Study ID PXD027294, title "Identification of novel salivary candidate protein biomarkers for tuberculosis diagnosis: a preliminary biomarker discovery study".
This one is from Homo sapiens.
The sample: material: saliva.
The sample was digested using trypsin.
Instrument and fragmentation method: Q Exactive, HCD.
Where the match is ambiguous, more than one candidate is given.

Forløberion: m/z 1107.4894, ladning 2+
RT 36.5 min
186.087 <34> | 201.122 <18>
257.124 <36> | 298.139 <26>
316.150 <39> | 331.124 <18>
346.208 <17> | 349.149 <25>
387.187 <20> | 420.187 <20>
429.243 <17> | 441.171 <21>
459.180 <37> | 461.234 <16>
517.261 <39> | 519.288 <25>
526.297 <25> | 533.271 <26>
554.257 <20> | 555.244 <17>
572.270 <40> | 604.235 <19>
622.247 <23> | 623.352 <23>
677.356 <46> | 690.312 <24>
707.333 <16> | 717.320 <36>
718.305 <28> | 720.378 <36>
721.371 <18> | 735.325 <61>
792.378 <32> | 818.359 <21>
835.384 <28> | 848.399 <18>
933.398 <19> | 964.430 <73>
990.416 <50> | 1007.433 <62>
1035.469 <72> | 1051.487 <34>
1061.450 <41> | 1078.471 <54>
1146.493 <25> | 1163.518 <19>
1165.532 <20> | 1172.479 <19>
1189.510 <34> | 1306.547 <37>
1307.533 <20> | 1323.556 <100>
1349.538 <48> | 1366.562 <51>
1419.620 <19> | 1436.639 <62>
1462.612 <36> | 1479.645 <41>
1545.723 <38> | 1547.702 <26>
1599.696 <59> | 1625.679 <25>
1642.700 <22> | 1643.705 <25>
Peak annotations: none made
First choice: none found